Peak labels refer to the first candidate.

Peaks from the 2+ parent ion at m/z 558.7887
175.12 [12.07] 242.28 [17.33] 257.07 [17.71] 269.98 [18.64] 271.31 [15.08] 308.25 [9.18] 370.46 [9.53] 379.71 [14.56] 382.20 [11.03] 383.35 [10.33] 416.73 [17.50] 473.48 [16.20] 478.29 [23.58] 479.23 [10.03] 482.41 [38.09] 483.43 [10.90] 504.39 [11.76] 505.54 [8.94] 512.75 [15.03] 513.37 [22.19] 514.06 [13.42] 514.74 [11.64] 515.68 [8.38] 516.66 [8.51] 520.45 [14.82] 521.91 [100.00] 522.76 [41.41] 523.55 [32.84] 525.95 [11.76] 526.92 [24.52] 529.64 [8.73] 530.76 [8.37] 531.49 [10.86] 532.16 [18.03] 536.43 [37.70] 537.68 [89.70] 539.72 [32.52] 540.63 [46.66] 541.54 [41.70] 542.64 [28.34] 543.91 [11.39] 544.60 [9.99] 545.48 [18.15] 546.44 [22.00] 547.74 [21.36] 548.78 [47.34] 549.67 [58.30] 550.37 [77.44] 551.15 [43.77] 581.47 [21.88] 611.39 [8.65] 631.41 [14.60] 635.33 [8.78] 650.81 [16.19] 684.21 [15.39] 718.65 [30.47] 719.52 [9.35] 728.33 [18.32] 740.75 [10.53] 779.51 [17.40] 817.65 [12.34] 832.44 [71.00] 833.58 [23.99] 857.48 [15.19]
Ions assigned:
175.12,y1 +R
482.41,y4 +SYG
581.47,y5 +V
718.65,y6 +H
832.44,y7 +N
473.48,y8++ +L
536.43,b4
549.67,precursor-H2O++
483.43,y4 M+1
719.52,y6 M+1
833.58,y7 M+1
Rank 1: [Carbamidomethyl]-NLNHVSYGR (confidence 80%)

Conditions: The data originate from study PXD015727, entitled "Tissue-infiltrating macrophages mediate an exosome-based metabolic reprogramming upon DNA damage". The sample is from Mus musculus. The sample: run type: fraction series; material: bone marrow-derived macrophage conditioned medium; medium: serum-free medium; time: 24 hours culture; extract: SDS-PAGE gel slices, in-gel trypsin digest. The digesting enzyme was trypsin. Spectra from LTQ Orbitrap. Fragments were measured at unit resolution, so match them within 0.5 m/z.